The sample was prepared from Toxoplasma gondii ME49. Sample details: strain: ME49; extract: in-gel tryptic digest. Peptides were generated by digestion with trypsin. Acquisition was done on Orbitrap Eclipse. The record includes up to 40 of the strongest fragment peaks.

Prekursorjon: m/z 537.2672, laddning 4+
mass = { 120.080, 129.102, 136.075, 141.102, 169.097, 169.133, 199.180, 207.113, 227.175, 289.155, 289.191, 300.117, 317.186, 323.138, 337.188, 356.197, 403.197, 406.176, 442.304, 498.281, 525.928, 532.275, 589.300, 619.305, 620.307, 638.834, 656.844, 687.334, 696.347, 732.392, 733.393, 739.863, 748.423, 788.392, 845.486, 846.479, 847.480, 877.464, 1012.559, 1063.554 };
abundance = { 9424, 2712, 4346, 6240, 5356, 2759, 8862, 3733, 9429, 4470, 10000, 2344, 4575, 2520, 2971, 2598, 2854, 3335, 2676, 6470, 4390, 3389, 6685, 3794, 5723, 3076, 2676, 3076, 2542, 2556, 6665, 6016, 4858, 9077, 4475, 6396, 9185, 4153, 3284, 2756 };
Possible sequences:
1) FSPAPAPSDVNWEHLHVSR (prob. 99%)
Elemental formula: C97H140N28O28; Precursor error: +0.2 ppm; Matched intensity: 40%; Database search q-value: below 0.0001; Protein match: Transmembrane protein (TGME49_232120, S8GK54); Taxon: Toxoplasma gondii; Observed mass: 2145.040 Da
Peak labels: 120.08 = immonium F; 207.11 = a2; 300.12 = internal PSD; 337.19 = internal PAPA; 403.20 = b4; 498.28 = y4; 525.93 = y13³⁺; 532.28 = y8²⁺; 589.30 = y9²⁺; 638.83 = y10²⁺; 687.33 = y11-H2O²⁺; 696.35 = y11²⁺; 739.86 = y12²⁺; 748.42 = y6; 788.39 = y13²⁺; 877.46 = y7; 1063.55 = y8